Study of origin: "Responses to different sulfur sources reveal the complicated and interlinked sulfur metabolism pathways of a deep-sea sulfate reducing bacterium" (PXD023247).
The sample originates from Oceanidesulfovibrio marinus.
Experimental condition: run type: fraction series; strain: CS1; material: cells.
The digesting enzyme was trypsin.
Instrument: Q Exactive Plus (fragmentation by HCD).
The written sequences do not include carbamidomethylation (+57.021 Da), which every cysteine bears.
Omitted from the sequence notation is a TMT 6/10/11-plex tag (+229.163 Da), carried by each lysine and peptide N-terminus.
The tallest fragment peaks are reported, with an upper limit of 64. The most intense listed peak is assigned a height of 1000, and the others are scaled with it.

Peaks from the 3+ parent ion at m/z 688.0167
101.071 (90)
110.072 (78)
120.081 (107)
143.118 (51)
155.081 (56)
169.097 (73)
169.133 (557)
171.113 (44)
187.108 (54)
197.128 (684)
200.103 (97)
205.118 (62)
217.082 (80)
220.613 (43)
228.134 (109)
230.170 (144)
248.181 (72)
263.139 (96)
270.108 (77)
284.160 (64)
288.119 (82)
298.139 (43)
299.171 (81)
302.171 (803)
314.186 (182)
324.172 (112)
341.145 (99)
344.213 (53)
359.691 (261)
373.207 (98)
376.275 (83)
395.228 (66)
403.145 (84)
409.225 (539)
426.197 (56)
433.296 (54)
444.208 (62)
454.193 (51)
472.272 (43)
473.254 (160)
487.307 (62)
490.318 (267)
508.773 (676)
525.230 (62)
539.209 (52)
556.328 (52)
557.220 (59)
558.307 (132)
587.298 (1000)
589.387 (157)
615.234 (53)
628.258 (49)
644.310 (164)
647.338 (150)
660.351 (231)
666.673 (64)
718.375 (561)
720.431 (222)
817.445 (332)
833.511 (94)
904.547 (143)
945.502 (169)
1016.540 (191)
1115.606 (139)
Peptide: SGLCAVQAVSEADATAPVS
Reliability: 0.99
Mods: only the fixed ones | Molecular formula: C83[13C]4H145N22[15N]O32S | Monoisotopic mass: 2061.0251 Da | Share of listed intensity explained: 30% | Bond coverage: 10 of 18 | Stretches of unproven order: S1-L3, S10-T15, V18-S19
Identified fragments: Q immonium at 101.071 | y2-H2O at 187.108 | y2 at 205.118 | intact tag at 230.170 | SEA-H2O internal at 270.108 | y3-H2O at 284.160 | SEA internal at 288.119 | AVQ internal at 299.171 | y3 at 302.171 | y4 at 373.207 | SEAD internal at 403.145 | b3 at 487.307 | b4 at 647.338 | b5 at 718.375 | b6 at 817.445 | b7 at 945.502 | b8 at 1016.540 | b9 at 1115.606